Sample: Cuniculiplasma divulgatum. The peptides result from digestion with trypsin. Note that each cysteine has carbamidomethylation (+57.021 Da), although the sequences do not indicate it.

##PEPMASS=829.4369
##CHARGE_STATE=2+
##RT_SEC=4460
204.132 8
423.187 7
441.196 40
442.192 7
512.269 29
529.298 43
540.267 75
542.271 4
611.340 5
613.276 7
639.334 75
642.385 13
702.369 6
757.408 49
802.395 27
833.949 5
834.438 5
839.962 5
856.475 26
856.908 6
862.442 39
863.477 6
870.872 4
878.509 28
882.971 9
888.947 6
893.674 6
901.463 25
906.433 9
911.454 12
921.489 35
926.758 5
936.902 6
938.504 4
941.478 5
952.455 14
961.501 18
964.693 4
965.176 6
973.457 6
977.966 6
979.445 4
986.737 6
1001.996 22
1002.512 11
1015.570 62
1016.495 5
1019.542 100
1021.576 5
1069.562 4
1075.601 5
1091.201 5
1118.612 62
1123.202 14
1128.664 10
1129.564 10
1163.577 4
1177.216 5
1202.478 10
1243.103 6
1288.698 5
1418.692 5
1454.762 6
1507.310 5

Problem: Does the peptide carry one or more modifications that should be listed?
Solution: Yes. What should be reported: cyclisation to pyroglutamate on the N-terminus.

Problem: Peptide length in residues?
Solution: Length: 15 residues.

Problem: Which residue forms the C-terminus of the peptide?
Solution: The residue is lysine (K).

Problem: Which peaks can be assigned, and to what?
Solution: 204.132 [y2], 423.187 [b4-H2O], 441.196 [b4], 512.269 [y5-NH3], 529.298 [y5], 540.267 [b5], 611.340 [a6], 639.334 [b6], 642.385 [y6], 757.408 [y7], 802.395 [b7], 856.475 [y8], 901.463 [b8], 1002.512 [y9-NH3], 1016.495 [b9], 1019.542 [y9], 1118.612 [y10], 1129.564 [b10], 1454.762 [b13]

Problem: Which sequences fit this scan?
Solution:
1. [Gln->pyro-Glu]-QLTDVVYVDLPEVGK (high)

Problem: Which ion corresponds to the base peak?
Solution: mz=1019.542; ion=y9; description=the last 9 residues (YVDLPEVGK), charge 1+

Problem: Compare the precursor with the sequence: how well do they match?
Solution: Error in ppm: -1.1 (calculated m/z 829.4378).